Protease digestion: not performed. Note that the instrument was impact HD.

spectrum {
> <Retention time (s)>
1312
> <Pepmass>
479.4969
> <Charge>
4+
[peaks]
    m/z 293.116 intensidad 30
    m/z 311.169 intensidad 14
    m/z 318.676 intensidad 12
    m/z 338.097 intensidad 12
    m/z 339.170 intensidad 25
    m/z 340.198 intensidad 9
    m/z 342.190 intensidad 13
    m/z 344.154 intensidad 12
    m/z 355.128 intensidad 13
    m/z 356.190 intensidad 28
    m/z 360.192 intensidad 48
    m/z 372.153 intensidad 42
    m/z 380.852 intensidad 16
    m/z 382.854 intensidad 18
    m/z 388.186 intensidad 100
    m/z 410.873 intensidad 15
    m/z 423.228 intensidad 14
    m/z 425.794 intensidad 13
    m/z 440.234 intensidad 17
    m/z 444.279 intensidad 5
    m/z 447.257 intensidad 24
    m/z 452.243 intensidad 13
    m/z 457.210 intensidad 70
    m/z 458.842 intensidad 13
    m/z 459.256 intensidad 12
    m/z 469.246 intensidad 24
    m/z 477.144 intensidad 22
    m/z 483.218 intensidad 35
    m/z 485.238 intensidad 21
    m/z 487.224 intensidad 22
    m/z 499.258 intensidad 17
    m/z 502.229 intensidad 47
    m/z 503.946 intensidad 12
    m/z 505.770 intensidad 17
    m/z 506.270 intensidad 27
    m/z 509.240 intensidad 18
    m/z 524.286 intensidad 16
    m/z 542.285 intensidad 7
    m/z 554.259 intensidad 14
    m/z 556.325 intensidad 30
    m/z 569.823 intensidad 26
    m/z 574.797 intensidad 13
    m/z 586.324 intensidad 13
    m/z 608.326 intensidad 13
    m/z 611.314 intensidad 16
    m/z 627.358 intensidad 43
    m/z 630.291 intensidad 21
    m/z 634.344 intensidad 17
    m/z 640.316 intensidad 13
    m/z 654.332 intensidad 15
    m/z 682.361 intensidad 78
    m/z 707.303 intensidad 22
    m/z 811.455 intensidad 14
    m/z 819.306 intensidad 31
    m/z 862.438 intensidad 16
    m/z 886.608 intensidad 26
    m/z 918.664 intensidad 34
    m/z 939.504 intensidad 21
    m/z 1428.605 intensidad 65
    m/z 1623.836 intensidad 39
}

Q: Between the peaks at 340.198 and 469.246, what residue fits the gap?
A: gap=129.048; residue=glutamate (E); residue mass=129.043

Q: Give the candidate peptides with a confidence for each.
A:
* EYLNQEKAEKGREHIA (prob. 99%)

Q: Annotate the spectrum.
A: 293.116: b2, 340.198: y3, 372.153: int(NQE), 388.186: b3-H2O, 423.228: y11³⁺, 469.246: y4, 485.238: int(LNQE), 502.229: b4-H2O, 505.770: y9²⁺, 569.823: y10²⁺, 608.326: y5-NH3, 630.291: b5-H2O, 634.344: y11²⁺, 682.361: y6, 939.504: y8

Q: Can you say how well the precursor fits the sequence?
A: The calculated value is m/z 479.4972, and the resulting error is -0.5 ppm.

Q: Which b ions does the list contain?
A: b2.

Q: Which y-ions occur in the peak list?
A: y3, y4, y6, y8, y9, y10 and y11.